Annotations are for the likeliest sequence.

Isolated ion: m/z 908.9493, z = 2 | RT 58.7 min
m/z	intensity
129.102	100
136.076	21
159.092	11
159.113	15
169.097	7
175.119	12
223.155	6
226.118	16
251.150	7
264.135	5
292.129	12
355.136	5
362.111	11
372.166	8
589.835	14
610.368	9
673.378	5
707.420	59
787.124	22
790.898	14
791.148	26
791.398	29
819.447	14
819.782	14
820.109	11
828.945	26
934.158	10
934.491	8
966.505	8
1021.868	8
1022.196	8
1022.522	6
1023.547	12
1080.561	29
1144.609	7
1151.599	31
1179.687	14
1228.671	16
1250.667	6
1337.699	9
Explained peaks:
136.076,imm. Y
175.119,y1
610.368,y5
707.420,y6
1023.547,y9
1080.561,y10
1151.599,y11
1250.667,y12
1337.699,y13
Possible sequences:
1) GMYQSVAGGMQPPPLQR: very strong, 99%
Calculated mass: 1815.8760 Da; Mass error: +4.4 ppm; Backbone bonds with an ion: 8 of 16; Measured neutral mass: 1815.884 Da

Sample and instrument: The sample analysed here came from Mus musculus. Conditions of this sample: material: nuclear extract; extract: GFP-trap immunoprecipitate. Protein cleavage by trypsin. MS instrument: Q Exactive HF-X | fragmentation: HCD.